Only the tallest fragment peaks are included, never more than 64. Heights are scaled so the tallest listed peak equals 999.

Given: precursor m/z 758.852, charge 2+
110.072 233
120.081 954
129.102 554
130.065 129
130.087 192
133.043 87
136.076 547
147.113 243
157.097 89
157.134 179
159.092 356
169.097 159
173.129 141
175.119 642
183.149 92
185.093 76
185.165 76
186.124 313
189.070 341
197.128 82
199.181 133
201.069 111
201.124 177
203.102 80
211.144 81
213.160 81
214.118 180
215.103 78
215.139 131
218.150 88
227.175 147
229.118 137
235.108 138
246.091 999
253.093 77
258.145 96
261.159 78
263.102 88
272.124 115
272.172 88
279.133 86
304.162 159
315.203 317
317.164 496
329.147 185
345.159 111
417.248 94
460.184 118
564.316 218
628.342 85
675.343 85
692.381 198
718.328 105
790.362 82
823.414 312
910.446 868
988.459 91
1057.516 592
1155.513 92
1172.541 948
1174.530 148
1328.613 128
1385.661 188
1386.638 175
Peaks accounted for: 175.119 is y1 +R, 304.162 is y2 +E, 417.248 is y3 +L, 564.316 is y4 +F, 692.381 is y5 +Q, 823.414 is y6 +M, 910.446 is y7 +S, 1057.516 is y8 +F, 1172.541 is y9 +D, 1385.661 is y12 +GGV, 189.070 is b2 +MG, 246.091 is b3 +G, 345.159 is b4 +V, 460.184 is b5 +D, 675.343 is y5-NH3, 1155.513 is y9-NH3, 317.164 is a4, 129.102 is int(GV-CO), 157.097 is int(GV), 214.118 is int(GGV), 215.103 is int(VD), 235.108 is int(FS), 261.159 is int(FL), 263.102 is int(DF), 272.124 is int(GVD), 329.147 is int(GGVD), 120.081 is F immonium
Best match: MGGVDFSMQFLER (prob. 99%)
Modifications: none | Intensity explained: 62% | Bond coverage: 12 of 12 | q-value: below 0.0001

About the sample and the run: Proteolytic enzyme: trypsin. Ions fragmented via HCD.